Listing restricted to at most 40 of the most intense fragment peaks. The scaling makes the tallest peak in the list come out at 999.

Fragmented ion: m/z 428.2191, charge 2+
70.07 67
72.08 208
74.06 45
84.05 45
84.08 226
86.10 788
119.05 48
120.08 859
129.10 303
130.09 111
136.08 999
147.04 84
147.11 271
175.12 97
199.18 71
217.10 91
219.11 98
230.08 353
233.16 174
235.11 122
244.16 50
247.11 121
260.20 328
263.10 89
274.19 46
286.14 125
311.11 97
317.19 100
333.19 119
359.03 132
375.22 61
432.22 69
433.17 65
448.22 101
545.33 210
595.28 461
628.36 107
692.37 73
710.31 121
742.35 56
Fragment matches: 84.08 immonium K-NH3, 86.10 immonium L/I, 129.10 y1-H2O, 130.09 y1-NH3, 136.08 immonium Y, 147.11 y1, 247.11 b2-CH4SO, 260.20 y2, 286.14 internal GID, 311.11 b2, 375.22 y3, 433.17 internal M[Oxidation]GID, 545.33 y5, 628.36 y6-CH4SO
Suggested sequence: YM[Oxidation]GIDLK
Confidence: almost certain, 99%
Elemental formula: C38H62N8O12S | Calculated mass: 854.4208 Da | Precursor error: +3.3 ppm | Share of listed intensity explained: 50% | Backbone bonds with an ion: 4 of 6 | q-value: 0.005 | From protein: Uncharacterized protein YMR160W (YMR160W, Q03823) | Position in protein: 504-510 | Precursor neutral mass: 854.424 Da

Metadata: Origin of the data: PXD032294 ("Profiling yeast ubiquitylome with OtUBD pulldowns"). Taxon: Saccharomyces cerevisiae. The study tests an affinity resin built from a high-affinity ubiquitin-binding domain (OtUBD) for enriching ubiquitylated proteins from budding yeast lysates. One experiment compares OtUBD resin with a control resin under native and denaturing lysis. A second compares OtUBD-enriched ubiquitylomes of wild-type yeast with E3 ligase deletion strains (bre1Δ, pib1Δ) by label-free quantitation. Conditions of this sample: material: whole cell lysate, affinity pulldown eluate; medium: YPD; time: mid-exponential phase. Digestion protease: trypsin. Note that the instrument was Q Exactive.